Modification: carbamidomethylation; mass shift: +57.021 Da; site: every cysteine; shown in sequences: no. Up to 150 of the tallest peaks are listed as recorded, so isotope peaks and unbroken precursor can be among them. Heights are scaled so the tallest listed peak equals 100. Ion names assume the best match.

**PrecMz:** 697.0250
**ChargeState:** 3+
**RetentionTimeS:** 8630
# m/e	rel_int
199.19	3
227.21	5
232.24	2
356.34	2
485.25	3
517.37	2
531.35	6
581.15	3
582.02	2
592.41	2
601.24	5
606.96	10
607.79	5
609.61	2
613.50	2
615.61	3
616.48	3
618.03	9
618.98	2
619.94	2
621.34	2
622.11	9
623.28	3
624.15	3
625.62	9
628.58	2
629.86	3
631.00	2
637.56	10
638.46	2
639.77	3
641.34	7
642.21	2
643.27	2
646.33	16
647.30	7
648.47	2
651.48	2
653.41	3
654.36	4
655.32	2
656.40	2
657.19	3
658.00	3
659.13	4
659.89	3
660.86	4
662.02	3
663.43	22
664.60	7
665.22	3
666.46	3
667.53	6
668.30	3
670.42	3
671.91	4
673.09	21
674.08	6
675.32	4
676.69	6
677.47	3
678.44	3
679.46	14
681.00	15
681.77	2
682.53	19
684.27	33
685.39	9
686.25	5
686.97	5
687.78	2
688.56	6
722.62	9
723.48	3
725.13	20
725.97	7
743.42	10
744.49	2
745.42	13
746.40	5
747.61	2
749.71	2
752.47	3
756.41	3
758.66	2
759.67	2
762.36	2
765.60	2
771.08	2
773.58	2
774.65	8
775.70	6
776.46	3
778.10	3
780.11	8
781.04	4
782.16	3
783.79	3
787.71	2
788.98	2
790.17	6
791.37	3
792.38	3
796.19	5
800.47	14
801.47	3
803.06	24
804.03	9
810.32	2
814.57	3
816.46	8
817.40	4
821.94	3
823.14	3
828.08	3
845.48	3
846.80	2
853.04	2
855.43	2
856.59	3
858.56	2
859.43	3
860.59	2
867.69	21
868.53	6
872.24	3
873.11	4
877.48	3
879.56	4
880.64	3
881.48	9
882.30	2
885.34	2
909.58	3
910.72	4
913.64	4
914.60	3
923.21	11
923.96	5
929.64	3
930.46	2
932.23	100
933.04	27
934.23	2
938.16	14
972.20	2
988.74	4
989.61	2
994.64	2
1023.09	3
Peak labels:
* 227.21 = b(2)
* 531.35 = y(4)
* 606.96 = y(11)(2+)
* 637.56 = b(12)(2+)
* 641.34 = b(6)
* 642.21 = b(6) isotope
* 646.33 = y(5)
* 647.30 = y(5) isotope
* 673.09 = b(13)(2+)
* 722.62 = b(14)(2+)
* 725.13 = y(13)(2+)
* 745.42 = y(6)
* 746.40 = y(6) isotope
* 774.65 = y(14)(2+)
* 780.11 = b(15)(2+)
* 803.06 = y(15)(2+)
* 816.46 = y(7)
* 817.40 = y(7) isotope
* 867.69 = y(16)(2+)
* 877.48 = b(8)
* 932.23 = y(17)(2+)
Sequences that fit:
1. LIEEGVDVPEGLAVDWIGR and a sodium ion in place of a proton (+21.982 Da), position not fixed by the fragments (high, 90%)

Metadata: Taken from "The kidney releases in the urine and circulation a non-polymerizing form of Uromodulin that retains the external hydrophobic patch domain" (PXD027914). Taxonomy: Homo sapiens. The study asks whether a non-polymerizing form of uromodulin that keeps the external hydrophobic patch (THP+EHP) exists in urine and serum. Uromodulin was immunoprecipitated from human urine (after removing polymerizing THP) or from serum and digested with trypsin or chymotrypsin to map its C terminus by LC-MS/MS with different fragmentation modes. Sample conditions: method: Orbitrap Fusion Lumos, trypsin digest, CID. The peptides result from digestion with trypsin. Fragment ions were generated by CID. Low-resolution MS/MS; allow 0.5 m/z on fragment masses.